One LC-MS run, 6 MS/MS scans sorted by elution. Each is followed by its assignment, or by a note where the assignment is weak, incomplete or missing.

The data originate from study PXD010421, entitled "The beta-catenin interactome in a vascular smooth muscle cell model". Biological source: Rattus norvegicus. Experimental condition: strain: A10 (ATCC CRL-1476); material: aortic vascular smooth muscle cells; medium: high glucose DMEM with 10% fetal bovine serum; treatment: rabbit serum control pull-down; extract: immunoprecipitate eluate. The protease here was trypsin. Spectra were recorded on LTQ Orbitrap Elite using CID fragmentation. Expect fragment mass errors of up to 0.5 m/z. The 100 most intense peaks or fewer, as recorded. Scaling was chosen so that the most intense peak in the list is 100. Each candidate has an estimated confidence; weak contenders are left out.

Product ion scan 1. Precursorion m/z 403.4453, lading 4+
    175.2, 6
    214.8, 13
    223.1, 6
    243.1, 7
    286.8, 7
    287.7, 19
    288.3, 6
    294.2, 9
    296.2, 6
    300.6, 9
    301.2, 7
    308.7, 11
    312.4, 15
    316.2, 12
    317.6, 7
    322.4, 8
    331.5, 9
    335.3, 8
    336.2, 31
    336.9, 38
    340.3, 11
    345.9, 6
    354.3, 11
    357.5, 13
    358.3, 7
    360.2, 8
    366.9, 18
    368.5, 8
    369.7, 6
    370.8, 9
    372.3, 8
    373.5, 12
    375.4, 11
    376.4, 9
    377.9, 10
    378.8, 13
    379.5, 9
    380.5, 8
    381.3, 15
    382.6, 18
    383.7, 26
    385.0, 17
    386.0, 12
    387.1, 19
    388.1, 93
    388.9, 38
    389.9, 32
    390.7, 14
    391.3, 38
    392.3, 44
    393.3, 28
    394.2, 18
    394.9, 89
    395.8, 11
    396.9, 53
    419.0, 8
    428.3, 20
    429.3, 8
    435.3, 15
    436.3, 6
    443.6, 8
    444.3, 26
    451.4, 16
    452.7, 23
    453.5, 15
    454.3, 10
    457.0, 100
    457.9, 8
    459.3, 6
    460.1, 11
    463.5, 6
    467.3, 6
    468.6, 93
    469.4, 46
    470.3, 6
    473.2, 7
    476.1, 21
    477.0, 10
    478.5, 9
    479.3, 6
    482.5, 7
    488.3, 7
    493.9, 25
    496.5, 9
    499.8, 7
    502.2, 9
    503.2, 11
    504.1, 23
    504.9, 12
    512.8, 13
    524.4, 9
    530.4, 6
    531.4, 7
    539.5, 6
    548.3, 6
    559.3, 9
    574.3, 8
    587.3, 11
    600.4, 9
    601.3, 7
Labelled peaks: no ion series assigned
Likeliest peptide: unknown

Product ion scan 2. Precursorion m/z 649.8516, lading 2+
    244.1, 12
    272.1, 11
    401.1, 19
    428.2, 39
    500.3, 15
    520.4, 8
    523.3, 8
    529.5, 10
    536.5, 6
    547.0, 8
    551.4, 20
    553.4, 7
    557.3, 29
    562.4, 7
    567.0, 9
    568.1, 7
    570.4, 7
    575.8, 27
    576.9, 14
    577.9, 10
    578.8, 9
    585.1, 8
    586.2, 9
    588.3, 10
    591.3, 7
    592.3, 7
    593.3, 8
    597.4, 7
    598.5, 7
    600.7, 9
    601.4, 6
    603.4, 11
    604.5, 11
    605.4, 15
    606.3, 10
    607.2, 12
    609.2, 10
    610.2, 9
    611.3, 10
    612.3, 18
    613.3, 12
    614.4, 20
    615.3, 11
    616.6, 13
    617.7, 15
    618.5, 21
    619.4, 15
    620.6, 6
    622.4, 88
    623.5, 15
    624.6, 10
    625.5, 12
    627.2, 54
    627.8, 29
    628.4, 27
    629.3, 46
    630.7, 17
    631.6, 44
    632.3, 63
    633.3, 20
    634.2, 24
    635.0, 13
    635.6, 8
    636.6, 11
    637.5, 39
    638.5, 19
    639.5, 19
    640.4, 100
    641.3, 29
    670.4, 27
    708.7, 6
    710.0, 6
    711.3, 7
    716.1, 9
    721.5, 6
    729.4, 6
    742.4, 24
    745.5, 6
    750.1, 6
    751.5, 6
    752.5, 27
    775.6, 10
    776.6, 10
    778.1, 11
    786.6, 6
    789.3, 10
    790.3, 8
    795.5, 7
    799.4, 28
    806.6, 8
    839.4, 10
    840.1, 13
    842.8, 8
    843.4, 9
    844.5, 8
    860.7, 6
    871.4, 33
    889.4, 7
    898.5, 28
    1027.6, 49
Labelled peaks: 428.2 y4, 557.3 y5 +E, 670.4 y6 +I, 799.4 y7 +E, 898.5 y8 +V, 1027.6 y9 +E, 272.1 b2 +[Carbamidomethyl]-TL, 401.1 b3 +E, 500.3 b4 +V, 629.3 b5 +E, 742.4 b6 +I, 871.4 b7 +E, 244.1 a2, 640.4 p-H2O++
Likeliest peptide: [Carbamidomethyl]-TLEVEIEPGVR [strong]
PTMs: carbamidomethylation on the N-terminus | Formula: C56H95N15O20 | Matched intensity: 28% | Protein's organism: Rattus norvegicus

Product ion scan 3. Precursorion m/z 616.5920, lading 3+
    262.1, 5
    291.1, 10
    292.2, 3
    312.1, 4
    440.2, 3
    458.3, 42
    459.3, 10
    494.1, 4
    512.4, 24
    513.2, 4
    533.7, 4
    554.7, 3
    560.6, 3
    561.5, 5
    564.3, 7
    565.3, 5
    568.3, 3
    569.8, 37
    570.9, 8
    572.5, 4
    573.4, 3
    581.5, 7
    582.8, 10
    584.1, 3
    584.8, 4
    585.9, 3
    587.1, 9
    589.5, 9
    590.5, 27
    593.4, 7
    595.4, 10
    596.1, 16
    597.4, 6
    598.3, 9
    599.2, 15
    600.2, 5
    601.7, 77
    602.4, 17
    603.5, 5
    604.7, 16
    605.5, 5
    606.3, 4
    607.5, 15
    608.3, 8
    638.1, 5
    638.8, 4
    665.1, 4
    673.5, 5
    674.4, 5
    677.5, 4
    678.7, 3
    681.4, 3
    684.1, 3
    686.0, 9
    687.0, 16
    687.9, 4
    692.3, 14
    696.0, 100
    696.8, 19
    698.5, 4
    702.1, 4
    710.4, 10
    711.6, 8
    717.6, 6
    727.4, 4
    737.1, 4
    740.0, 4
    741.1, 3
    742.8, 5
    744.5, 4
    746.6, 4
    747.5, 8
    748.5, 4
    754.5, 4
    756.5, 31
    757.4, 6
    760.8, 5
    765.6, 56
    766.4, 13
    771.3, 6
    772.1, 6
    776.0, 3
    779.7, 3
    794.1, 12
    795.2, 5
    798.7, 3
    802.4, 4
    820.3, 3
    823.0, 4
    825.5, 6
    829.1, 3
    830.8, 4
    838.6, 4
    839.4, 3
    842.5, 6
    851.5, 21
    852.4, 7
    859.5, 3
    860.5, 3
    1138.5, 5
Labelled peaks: no ion series assigned
Likeliest peptide: not identified

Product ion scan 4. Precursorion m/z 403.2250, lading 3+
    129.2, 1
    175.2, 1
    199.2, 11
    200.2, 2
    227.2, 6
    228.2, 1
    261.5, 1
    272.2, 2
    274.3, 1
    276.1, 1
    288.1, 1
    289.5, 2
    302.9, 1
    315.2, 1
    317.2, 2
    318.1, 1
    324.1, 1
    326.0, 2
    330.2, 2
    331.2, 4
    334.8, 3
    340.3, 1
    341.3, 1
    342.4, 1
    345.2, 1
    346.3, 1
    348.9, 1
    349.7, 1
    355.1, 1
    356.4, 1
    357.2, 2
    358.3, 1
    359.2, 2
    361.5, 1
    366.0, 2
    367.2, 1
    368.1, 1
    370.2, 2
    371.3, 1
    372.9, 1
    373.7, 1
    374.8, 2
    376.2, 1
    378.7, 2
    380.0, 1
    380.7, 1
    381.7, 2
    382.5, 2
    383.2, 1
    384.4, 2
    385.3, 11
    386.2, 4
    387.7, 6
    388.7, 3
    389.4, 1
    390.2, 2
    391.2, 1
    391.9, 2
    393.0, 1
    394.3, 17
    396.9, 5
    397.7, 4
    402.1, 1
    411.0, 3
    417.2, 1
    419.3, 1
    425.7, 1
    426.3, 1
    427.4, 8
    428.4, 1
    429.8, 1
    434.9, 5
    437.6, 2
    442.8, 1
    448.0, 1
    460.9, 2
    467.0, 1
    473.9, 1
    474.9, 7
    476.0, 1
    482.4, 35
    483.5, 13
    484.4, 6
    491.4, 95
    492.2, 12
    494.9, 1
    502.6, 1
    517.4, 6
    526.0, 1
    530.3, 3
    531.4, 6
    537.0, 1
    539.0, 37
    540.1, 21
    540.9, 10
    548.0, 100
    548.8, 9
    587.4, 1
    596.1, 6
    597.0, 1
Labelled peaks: 334.8 y5++, 434.9 y7++ +AE, 491.4 y8++ +L, 548.0 y9++ +L, 227.2 b2 +IL, 370.2 y3-H2O, 482.4 y8-H2O++, 539.0 y9-H2O++, 199.2 a2
Likeliest peptide: ILLAELEQLK + a calcium ion in place of two protons (+37.947 Da) (site open) [strong]
Protein's organism: Rattus norvegicus

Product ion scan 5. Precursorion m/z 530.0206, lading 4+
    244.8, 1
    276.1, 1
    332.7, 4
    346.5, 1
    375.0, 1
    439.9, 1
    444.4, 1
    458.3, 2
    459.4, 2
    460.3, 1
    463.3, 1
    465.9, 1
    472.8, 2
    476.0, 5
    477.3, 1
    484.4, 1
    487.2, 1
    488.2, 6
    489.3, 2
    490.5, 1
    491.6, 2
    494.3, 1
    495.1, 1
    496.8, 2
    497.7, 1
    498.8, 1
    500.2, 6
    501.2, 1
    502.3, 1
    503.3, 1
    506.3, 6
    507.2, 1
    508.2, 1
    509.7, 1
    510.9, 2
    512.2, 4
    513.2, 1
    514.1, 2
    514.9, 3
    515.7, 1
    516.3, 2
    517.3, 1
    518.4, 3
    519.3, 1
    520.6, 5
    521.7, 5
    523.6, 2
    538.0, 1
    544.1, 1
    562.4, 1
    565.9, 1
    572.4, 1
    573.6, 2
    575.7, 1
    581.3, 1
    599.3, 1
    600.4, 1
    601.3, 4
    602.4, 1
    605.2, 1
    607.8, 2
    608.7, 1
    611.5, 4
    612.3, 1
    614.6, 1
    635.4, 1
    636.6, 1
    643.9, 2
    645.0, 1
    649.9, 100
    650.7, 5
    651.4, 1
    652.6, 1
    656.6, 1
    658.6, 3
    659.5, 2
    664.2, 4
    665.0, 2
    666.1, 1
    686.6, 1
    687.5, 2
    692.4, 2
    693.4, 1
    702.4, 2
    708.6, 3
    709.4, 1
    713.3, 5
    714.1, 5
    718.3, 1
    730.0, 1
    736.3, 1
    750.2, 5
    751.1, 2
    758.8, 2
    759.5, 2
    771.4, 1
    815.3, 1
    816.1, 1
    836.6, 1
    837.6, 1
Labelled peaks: no ion series assigned
Likeliest peptide: no peptide assigned

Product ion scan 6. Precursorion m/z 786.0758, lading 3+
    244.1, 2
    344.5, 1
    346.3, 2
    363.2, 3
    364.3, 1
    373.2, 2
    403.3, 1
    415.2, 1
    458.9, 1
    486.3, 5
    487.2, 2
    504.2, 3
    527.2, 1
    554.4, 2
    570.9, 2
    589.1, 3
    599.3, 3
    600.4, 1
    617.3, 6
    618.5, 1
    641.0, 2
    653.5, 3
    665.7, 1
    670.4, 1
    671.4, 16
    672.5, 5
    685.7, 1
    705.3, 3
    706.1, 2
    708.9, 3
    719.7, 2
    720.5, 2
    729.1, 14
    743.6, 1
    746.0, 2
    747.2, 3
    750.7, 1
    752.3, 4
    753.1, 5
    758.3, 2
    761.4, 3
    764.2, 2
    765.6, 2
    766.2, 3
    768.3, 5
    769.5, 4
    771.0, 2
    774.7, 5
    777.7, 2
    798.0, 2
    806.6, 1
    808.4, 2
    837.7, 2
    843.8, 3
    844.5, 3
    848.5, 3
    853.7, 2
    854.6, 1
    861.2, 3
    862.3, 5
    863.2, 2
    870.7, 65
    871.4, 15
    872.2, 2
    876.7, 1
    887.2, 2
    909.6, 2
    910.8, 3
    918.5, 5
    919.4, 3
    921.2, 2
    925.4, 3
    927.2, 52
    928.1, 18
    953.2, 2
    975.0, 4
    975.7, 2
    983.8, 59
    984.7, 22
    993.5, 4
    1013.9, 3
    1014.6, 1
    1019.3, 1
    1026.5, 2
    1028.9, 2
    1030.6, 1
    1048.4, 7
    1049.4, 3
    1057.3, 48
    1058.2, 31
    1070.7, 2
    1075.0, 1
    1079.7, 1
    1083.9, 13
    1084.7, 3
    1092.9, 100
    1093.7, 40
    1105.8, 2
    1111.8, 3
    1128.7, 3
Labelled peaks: 925.4 y9, 708.9 y13++, 765.6 y14++ +L, 870.7 y16++ +PI, 927.2 y17++ +L, 983.8 y18++ +L, 1057.3 y19++ +F, 1092.9 y20++ +A, 244.1 b3 +TAA, 504.2 b5 +FL, 617.3 b6 +L, 486.3 b5-H2O, 599.3 b6-H2O, 1083.9 y20-H2O++ or y20-NH3++, 600.4 b6-H2O M+1
Likeliest peptide: TAAFLLPILSQIYTDGPGEALK with a calcium ion in place of two protons (+37.947 Da) (unlocalised) [weak]